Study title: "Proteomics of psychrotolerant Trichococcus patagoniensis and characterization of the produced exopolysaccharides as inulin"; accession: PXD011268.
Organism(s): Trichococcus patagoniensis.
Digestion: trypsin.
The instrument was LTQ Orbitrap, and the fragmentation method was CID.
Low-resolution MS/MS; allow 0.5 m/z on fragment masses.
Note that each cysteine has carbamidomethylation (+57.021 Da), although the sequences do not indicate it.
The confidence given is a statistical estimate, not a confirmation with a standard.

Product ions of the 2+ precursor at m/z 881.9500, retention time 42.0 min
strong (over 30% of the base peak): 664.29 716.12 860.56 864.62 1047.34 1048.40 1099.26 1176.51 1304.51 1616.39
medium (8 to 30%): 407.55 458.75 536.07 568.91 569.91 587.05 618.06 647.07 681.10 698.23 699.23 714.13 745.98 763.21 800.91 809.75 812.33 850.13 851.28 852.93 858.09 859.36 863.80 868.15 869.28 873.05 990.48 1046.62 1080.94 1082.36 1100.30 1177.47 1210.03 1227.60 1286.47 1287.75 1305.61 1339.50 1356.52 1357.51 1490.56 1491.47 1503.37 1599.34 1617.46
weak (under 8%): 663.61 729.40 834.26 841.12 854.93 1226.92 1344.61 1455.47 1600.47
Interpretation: GSQWQEGINVQEFIK [0.99]
Modified residues: none; Chemical formula: C79H119N21O25; Calculated monoisotopic mass: 1761.8686 Da; Taxon: Trichococcus patagoniensis; Observed mass: 1761.885 Da; Residues whose order the peaks leave open: G1-S2, I8-N9
Peaks accounted for:
mz,ion
536.07,y4
568.91,b5-H2O
569.91,b5-NH3
587.05,b5
647.07,y5-NH3
664.29,y5
698.23,b6-H2O
716.12,b6
745.98,y12++
763.21,y6
809.75,y13++
859.36,y7-H2O
868.15,b8-H2O
869.28,b8-H2O isotope
873.05,prec-H2O++
990.48,y8
1047.34,y9
1048.40,y9 isotope
1082.36,b10-NH3
1099.26,b10
1100.30,b10 isotope
1176.51,y10
1177.47,y10 isotope
1286.47,y11-H2O
1304.51,y11
1305.61,y11 isotope
1339.50,b12-NH3
1356.52,b12
1357.51,b12 isotope
1490.56,y12
1491.47,y12 isotope
1503.37,b13
1616.39,b14
1617.46,b14 isotope